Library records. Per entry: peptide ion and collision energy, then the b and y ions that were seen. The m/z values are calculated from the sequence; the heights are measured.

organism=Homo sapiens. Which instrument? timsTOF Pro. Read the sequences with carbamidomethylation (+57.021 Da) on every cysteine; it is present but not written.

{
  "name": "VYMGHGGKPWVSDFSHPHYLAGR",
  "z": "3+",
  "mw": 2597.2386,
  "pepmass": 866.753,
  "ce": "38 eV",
  "data": [[416.262,65,"y4"],[451.201,47,"b4"],[475.751,28,"y8²⁺"],[579.325,15,"y5"],[588.260,26,"b5"],[592.802,24,"y10²⁺"],[645.281,27,"b6"],[716.384,25,"y6"],[813.437,58,"y7"],[884.931,91,"y15²⁺"],[893.412,38,"b16²⁺"],[1006.000,100,"y18²⁺"],[1037.528,43,"y9"],[1386.655,53,"y12"]]
}

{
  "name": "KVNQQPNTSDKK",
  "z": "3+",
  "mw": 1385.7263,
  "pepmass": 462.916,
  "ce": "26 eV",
  "data": [[275.208,71,"y2"],[342.214,36,"b3"],[390.235,53,"y3"],[395.209,100,"y7²⁺"],[470.272,63,"b4"],[477.267,64,"y4"],[523.267,95,"y9²⁺"],[578.314,15,"y5"],[598.331,24,"b5"],[629.823,70,"y11²⁺"],[692.357,29,"y6"],[695.383,29,"b6"],[789.410,40,"y7"],[1112.533,59,"b10"]]
}

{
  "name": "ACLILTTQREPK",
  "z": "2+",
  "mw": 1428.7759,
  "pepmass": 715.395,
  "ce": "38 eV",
  "data": [[244.166,65,"y2"],[345.159,100,"b3"],[458.243,12,"b4"],[529.309,58,"y4"],[657.368,44,"y5"],[758.416,14,"y6"],[859.463,14,"y7"],[972.547,52,"y8"],[1085.631,12,"y9"],[1186.625,12,"b10"]]
}